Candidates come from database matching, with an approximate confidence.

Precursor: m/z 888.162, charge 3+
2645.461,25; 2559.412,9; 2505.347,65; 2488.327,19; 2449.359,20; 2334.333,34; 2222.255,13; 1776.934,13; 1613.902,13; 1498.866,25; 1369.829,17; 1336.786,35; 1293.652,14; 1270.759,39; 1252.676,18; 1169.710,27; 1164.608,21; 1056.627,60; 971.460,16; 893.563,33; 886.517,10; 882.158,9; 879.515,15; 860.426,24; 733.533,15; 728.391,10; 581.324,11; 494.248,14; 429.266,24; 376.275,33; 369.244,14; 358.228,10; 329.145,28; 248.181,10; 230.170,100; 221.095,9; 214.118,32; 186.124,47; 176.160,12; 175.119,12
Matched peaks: y1 +K[+229.1629] = 376.275 | y2 +K[+229.1629] = 733.533 | y3 +C[+57.0215] = 893.563 | y4 +Y = 1056.627 | y5 +I = 1169.710 | y6 +T = 1270.759 | y7 +V = 1369.829 | y8 +E = 1498.866 | y9 +D = 1613.902 | y13 = 2334.333 | y14 +D = 2449.359 | b2 +NV = 214.118 | b3 +D = 329.145 | b6 +LSK[+229.1629] = 886.517 | b8 +YD = 1164.608 | b9 +E = 1293.652 | a2 = 186.124 | p-H2O+++ = 882.158 | intact tag = 230.170
Likeliest peptide: NVDLSK[+229.1629]YDEVTIYC[+57.0215]K[+229.1629]K[+229.1629] (very strong, 99%)
Modified residues: a TMT 6/10/11-plex tag on K6, carbamidomethylation on C14, a TMT 6/10/11-plex tag on K15 and a TMT 6/10/11-plex tag on K16 | Elemental formula: C111[13C]12H199N24[15N]3O35S | Theoretical neutral mass: 2661.4656 Da | Explained intensity: 60% | Bond coverage: 12 of 15

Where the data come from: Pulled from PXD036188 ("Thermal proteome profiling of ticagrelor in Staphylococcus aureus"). The sample analysed here came from Staphylococcus aureus. Sample details: tmt mix: ticagrelor doses and temperatures (2D thermal proteome profiling). Protein cleavage by trypsin. Data were collected on Q Exactive.